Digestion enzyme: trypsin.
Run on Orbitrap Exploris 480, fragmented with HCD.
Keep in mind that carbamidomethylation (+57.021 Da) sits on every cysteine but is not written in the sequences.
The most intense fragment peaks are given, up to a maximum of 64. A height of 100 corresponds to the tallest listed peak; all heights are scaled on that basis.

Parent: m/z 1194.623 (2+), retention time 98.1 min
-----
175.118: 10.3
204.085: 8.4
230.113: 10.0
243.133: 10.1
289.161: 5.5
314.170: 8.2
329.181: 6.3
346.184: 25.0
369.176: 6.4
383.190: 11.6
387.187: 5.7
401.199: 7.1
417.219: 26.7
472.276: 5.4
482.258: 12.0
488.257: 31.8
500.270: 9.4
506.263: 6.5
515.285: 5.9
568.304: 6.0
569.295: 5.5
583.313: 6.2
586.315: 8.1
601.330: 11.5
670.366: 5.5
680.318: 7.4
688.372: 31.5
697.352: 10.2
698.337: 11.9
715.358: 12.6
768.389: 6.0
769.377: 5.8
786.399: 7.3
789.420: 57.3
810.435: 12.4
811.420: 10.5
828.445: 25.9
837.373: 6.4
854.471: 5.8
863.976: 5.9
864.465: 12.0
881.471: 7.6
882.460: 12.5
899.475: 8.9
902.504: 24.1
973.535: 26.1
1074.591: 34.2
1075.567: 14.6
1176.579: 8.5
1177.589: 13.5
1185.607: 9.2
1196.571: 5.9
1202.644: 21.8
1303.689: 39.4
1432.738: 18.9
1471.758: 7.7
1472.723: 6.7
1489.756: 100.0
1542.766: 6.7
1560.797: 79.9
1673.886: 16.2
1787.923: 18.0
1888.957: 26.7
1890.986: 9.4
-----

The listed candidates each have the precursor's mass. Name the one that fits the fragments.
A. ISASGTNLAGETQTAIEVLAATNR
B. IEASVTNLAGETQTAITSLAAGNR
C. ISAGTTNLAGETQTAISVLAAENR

Option B: IEASVTNLAGETQTAITSLAAGNR.

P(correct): 99%
Ions assigned: y1 (175.12) | int. TQ (230.11) | b2 (243.13) | y2 (289.16) | b3 (314.17) | int. TNL (329.18) | y3 (346.18) | b4-H2O (383.19) | int. EASV (387.19) | b4 (401.20) | y4 (417.22) | a5 (472.28) | b5-H2O (482.26) | y5 (488.26) | b5 (500.27) | b6-H2O (583.31) | y7-H2O (670.37) | y7 (688.37) | b7-H2O (697.35) | b7-NH3 (698.34) | b7 (715.36) | y8 (789.42) | b8-H2O (810.44) | b8-NH3 (811.42) | b8 (828.45) | b9-H2O (881.47) | b9-NH3 (882.46) | b9 (899.48) | y9 (902.50) | y10 (973.54) | y11 (1074.59) | prec-H2O(2+) (1185.61) | y12 (1202.64) | y13 (1303.69) | y14 (1432.74) | y15-H2O (1471.76) | y15-NH3 (1472.72) | y15 (1489.76) | y16 (1560.80) | y17 (1673.89) | y19 (1888.96)